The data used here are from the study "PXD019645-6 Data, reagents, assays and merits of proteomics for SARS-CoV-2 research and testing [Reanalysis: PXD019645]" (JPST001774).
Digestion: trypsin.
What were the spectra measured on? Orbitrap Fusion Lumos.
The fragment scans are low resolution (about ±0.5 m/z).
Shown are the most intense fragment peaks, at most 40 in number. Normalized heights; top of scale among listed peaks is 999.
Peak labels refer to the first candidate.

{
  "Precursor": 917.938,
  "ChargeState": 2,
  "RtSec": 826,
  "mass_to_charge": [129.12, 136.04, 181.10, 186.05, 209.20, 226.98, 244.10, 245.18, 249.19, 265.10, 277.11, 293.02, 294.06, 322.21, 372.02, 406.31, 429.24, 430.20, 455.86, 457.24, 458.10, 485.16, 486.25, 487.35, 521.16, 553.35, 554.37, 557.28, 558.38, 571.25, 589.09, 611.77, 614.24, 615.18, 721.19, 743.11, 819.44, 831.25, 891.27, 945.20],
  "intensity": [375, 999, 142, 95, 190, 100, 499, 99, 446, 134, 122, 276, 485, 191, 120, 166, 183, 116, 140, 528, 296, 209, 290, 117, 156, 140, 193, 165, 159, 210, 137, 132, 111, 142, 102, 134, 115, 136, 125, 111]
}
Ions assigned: y(2) 244.10 | y(4) 429.24 | y(5) 486.25 | y(6) 557.28 | b(3) 322.21 | b(4) 485.16 | b(5) 614.24 | y(1)-H2O 129.12 | a(2) 181.10 | a(3) 294.06 | a(4) 457.24 | imm(Y) 136.04 | y(5) iso1 487.35
Ranked matches:
- (-17.03)-QPLYEFEDC(+57.02)LAGGKPK	99%
Formula: C83H123N19O26S
Explained intensity: 50%
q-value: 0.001
Precursor neutral mass: 1833.861 Da
Residues the ladder does not order: Q1-L3, F6-L10, G13-K14, P15-K16